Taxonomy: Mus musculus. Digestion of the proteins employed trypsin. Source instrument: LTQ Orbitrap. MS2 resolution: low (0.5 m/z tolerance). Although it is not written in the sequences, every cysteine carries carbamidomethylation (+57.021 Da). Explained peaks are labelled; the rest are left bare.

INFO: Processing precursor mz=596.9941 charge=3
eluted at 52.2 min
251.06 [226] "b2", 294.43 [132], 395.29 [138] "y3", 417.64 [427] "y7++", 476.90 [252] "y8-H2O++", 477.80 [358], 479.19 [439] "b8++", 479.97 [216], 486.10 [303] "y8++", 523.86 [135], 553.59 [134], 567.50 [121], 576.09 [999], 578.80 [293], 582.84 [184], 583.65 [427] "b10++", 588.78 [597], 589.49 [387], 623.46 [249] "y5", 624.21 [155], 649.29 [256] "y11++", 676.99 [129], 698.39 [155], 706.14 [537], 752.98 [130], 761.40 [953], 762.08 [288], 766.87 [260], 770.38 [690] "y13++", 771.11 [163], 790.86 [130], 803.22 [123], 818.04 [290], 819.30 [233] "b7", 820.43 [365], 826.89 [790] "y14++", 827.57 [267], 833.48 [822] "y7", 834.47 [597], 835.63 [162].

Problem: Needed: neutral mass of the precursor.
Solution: In daltons, 1787.960, from (m/z − 1.00728) × 3.

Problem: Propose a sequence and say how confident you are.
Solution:
  HLEINPDHPIVETLR(+6): 0.99

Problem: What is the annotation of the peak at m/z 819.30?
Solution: For m/z 819.30, the assignment is b7: the first 7 residues (HLEINPD), charge 1+.

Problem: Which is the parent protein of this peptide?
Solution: Heat shock protein HSP 90-beta (Hsp90ab1, P11499), residues 625 to 639.

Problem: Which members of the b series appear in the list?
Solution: b2, b7, b8 and b10.